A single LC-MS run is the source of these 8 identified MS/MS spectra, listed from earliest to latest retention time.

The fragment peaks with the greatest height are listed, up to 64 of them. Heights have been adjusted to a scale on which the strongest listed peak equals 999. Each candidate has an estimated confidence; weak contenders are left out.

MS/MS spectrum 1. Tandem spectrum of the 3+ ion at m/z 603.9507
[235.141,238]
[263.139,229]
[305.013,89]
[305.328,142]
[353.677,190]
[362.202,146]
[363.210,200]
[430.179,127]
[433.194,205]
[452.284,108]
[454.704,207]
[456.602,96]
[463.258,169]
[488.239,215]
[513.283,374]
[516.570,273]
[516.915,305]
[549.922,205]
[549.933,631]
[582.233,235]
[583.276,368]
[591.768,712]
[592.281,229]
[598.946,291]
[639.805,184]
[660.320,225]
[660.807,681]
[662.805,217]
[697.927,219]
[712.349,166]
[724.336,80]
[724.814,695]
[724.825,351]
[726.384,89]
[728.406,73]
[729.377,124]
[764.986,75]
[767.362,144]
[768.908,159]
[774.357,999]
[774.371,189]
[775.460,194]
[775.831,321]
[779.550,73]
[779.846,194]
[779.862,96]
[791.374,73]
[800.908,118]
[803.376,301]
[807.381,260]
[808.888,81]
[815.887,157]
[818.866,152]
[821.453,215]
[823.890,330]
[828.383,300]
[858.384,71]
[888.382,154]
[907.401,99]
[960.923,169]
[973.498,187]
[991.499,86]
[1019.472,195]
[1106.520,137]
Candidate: YVVEHYLSDDERER - 99%
Molecular formula: C78H116N22O28; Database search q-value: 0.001; Source protein: Leucine-rich repeat domain-containing protein (NEF87_004917, A0ABY6HYN3); Protein positions: 567-580
Peak identities: 1019.472 y8, 591.768 y9^2, 724.825 y11^2, 774.357 y12^2, 516.570 y12^3, 823.890 y13^2, 263.139 b2, 362.202 b3, 791.374 b6, 991.499 b8, 1106.520 b9, 888.382 y7-H2O, 235.141 a2

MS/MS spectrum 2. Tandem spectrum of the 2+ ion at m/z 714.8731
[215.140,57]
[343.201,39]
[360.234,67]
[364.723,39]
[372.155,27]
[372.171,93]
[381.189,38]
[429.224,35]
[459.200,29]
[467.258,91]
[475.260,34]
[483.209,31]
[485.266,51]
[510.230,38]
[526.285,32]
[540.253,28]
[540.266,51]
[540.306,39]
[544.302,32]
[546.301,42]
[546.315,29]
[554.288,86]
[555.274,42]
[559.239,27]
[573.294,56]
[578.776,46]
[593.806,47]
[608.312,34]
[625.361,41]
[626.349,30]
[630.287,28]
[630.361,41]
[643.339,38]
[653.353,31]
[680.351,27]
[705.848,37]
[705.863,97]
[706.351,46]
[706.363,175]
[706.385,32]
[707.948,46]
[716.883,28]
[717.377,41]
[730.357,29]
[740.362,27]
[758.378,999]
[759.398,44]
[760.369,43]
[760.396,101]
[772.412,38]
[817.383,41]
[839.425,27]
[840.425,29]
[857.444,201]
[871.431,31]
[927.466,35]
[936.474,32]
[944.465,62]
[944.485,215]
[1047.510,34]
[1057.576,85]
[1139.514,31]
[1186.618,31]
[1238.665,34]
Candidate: EIELSVPDADGRK - 99%
Molecular formula: C60H101N17O23; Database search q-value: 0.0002; Source protein: VCP-like ATPase (NEF87_005018, A0ABY6HYW3); Protein positions: 372-384
Peak identities: 360.234 y3, 475.260 y4, 546.301 y5, 758.378 y7, 857.444 y8, 429.224 y8^2, 944.485 y9, 1057.576 y10, 1186.618 y11, 593.806 y11^2, 372.171 b3, 485.266 b4, 740.362 y7-H2O, 839.425 y8-H2O, 840.425 y8-NH3, 927.466 y9-NH3, 467.258 b4-H2O, 554.288 b5-H2O, 653.353 b6-H2O, 936.474 b9-H2O, 215.140 a2, 705.863 parent-H2O^2, 706.363 parent-NH3^2

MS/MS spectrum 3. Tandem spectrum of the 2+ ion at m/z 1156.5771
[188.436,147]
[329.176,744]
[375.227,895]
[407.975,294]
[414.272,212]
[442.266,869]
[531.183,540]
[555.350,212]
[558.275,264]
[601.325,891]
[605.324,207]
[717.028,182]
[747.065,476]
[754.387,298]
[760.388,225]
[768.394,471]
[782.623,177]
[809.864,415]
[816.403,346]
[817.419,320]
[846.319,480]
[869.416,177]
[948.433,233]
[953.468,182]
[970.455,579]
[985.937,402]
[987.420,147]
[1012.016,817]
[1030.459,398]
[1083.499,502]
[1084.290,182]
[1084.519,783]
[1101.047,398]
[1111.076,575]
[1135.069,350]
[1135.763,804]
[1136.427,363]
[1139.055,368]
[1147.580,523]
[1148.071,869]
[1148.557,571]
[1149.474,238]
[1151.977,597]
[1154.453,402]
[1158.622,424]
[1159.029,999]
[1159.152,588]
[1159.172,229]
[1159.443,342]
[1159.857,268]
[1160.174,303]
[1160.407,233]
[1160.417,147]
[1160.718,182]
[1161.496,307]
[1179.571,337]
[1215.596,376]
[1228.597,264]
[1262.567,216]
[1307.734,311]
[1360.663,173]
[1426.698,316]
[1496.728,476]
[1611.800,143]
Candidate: LASGILC(cam)GNPTFQHGGTPELDK - 90%
Molecular formula: C100H158N28O33S; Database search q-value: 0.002; Source protein: Crotonobetainyl-CoA reductase (NEF87_000713, A0ABY6HLN8); Protein positions: 121-142
Peak identities: 375.227 y3, 601.325 y5, 816.403 y8, 953.468 y9, 1228.597 y11, 1426.698 y13, 442.266 b5, 555.350 b6, 1496.728 b14, 754.387 b8-H2O, 869.416 b9-NH3, 414.272 a5

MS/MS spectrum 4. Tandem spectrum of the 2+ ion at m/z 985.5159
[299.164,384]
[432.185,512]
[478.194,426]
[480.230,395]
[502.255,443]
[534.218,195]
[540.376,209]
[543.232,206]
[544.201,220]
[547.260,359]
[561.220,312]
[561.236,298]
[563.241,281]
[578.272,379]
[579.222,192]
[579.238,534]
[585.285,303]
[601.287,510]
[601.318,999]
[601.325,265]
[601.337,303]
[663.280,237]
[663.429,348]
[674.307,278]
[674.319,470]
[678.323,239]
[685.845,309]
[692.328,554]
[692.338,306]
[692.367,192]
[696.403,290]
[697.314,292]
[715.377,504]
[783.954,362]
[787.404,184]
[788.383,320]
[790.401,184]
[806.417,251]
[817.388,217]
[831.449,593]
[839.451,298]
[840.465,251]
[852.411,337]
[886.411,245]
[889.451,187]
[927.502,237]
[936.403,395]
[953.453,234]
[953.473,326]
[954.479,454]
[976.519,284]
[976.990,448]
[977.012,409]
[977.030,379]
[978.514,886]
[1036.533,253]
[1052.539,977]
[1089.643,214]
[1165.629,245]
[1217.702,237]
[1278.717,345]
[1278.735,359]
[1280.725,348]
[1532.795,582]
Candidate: EYNATILIVTHNPEVEK - 99%
Molecular formula: C88H140N22O29; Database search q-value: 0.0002; Source protein: ABC transporter ATP-binding protein (NEF87_000675, A0ABY6HLY2); Protein positions: 197-213
Peak identities: 601.318 y5, 852.411 y7, 953.473 y8, 1052.539 y9, 1165.629 y10, 1278.717 y11, 696.403 y12^2, 839.451 y15^2, 478.194 b4, 579.238 b5, 692.328 b6, 561.236 b5-H2O, 674.319 b6-H2O, 787.404 b7-H2O, 788.383 b7-NH3, 976.519 parent-H2O^2, 977.012 parent-NH3^2

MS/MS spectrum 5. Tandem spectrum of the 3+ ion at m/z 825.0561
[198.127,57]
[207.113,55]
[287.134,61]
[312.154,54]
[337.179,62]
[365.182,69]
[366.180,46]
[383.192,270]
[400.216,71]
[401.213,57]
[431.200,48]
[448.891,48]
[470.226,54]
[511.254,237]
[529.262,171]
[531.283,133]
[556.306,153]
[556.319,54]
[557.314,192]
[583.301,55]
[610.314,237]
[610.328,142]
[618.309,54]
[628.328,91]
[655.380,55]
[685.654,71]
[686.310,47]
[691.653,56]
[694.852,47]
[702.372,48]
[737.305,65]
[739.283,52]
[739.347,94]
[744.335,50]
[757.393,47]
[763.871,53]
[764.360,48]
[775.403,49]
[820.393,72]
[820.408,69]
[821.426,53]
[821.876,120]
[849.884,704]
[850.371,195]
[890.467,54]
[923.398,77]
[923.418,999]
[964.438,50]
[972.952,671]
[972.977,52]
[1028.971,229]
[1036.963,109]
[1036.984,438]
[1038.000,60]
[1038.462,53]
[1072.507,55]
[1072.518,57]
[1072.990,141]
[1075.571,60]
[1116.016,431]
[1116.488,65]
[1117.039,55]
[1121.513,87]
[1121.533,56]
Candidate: ELSAQVFGDEYIC(cam)AAC(cam)KPTTGR - 90%
Molecular formula: C105H165N29O36S2; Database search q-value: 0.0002; Source protein: Tubulin-like protein CetZ (NEF87_000710, A0ABY6HLN7); Protein positions: 284-305
Peak identities: 531.283 y5, 890.467 y8, 1121.513 y10, 763.871 y13^2, 849.884 y15^2, 923.418 y16^2, 972.952 y17^2, 1036.984 y18^2, 1072.507 y19^2, 1116.016 y20^2, 529.262 b5, 628.328 b6, 775.403 b7, 401.213 y7-H2O^2, 964.438 y17-NH3^2, 312.154 b3-H2O, 383.192 b4-H2O, 511.254 b5-H2O, 610.314 b6-H2O, 757.393 b7-H2O, 287.134 internal SAQ

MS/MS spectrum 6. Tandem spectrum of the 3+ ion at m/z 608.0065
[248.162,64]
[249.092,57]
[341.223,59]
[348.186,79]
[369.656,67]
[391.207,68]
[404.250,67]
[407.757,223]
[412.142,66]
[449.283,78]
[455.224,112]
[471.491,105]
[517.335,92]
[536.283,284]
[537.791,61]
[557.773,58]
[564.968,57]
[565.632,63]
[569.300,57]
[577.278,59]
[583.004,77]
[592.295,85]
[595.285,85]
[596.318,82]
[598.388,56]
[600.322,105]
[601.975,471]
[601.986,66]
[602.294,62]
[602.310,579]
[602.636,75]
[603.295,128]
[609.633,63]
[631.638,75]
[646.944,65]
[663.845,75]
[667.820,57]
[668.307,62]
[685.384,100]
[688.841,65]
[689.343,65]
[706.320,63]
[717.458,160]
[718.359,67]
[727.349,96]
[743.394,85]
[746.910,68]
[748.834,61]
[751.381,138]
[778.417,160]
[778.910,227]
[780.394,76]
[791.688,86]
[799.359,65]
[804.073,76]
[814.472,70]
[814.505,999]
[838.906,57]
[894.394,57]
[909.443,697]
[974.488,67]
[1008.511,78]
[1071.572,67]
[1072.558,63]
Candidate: SLLHSNAGEVPSILVGTK - 90%
Molecular formula: C80H136N22O26; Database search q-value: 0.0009; Source protein: GTP-binding protein (NEF87_003777, A0ABY6HVE7); Protein positions: 116-133
Peak identities: 248.162 y2, 404.250 y4, 517.335 y5, 717.458 y7, 814.505 y8, 407.757 y8^2, 780.394 b8, 909.443 b9, 455.224 b9^2, 1008.511 b10

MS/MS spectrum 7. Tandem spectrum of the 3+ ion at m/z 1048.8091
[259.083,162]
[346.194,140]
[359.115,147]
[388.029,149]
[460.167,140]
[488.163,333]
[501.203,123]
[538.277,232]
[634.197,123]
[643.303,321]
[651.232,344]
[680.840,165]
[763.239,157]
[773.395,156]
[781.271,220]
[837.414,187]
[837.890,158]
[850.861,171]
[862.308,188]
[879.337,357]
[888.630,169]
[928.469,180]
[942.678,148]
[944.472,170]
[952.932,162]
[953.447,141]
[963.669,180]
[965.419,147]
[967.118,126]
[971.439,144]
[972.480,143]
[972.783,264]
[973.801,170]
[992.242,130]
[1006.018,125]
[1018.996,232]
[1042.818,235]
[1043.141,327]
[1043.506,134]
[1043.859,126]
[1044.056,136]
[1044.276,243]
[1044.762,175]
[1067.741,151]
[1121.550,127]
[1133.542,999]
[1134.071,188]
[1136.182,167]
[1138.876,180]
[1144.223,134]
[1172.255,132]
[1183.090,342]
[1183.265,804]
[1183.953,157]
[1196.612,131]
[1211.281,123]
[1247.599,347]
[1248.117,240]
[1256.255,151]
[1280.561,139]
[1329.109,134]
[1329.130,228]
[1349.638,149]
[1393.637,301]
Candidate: DNEEYEVC(cam)AFTIAGEQNVGTLEEQDRK - 90%
Molecular formula: C131H202N36O52S; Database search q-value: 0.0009; Source protein: GTPase (NEF87_004676, A0ABY6I0P9); Protein positions: 26-52
Peak identities: 538.277 y9^2, 837.414 y15^2, 944.472 y17^2, 1133.542 y20^2, 1183.090 y21^2, 1247.599 y22^2, 1329.130 y23^2, 1393.637 y24^2, 359.115 b3, 488.163 b4, 651.232 b5, 879.337 b7, 634.197 b5-NH3, 763.239 b6-NH3, 862.308 b7-NH3, 460.167 a4, 1042.818 parent-H2O^3, 1043.141 parent-NH3^3

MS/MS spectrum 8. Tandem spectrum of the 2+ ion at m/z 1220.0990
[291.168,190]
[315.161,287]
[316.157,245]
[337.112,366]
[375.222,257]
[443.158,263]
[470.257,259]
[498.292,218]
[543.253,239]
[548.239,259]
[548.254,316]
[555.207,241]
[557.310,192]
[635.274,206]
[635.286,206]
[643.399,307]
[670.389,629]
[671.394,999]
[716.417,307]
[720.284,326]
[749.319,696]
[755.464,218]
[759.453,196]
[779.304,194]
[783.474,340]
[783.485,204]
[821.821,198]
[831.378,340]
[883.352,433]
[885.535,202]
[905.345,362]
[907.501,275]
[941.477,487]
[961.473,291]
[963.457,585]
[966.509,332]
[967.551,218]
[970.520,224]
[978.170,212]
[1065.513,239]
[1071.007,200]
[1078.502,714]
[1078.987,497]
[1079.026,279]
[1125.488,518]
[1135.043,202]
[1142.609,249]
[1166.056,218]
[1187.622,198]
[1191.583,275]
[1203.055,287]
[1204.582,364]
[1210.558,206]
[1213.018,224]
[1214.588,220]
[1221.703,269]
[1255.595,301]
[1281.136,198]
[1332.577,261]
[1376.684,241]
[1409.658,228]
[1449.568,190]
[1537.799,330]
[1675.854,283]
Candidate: IGIPFAAITTDSGMTTLNSPC(cam)SGK - 90%
Molecular formula: C104H171N27O36S2; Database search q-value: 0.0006; Source protein: GTP-binding protein (NEF87_002033, A0ABY6HQG9); Protein positions: 58-81
Peak identities: 291.168 y3, 548.254 y5, 635.286 y6, 749.319 y7, 963.457 y9, 1078.502 y21^2, 1135.043 y22^2, 670.389 b7, 783.474 b8, 1187.622 b12, 967.551 b10-H2O

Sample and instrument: Species: Candidatus Lokiarchaeum ossiferum. Conditions of this sample: material: formaldehyde-crosslinked cell lysate; treatment: IgG beads (control); extract: immunoprecipitation, on-bead digest. Protein digestion was performed with trypsin. Which instrument? timsTOF HT.